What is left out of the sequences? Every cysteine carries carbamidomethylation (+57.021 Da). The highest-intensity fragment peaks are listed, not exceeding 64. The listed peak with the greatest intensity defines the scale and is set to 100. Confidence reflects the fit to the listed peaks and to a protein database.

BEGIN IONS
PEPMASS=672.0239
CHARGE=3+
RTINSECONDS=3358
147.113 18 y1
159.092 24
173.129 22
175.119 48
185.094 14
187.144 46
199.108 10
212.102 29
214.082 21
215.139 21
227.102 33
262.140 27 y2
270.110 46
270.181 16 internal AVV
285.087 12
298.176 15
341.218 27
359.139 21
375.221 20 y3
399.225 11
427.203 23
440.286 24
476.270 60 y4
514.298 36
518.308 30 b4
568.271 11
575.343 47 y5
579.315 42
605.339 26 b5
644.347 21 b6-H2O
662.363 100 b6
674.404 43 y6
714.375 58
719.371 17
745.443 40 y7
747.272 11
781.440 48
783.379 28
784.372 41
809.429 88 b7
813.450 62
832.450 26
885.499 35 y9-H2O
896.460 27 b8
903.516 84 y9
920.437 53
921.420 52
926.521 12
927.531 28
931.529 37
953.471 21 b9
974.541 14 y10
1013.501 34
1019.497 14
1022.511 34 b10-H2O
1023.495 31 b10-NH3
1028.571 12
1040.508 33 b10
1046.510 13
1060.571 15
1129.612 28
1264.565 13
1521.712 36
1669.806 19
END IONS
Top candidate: RTFISGFSGSAGTAVVTLDK (firm)
PTMs: none
Share of listed intensity explained: 41%
Cleavages seen: 15 of 19
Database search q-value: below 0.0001
From protein: Probable Xaa-Pro aminopeptidase P (SMACR_08089, A0A8S8ZKU6)
Location: 115-134
Protein's organism: Sordaria macrospora
Precursor neutral mass: 2013.050 Da

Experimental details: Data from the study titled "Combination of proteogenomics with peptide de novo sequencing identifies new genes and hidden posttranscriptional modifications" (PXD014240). Source organism: Sordaria macrospora. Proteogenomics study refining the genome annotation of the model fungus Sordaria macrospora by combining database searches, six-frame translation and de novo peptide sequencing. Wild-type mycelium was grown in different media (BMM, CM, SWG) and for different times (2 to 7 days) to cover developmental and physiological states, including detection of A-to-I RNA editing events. Sample details: strain: R19027 (wild type); genotype: wild type; genome: PRJNA391581; material: mycelium; time: 7 days; medium: BMM liquid medium; method: trypsin digestion, pH 8. Cleaved with trypsin.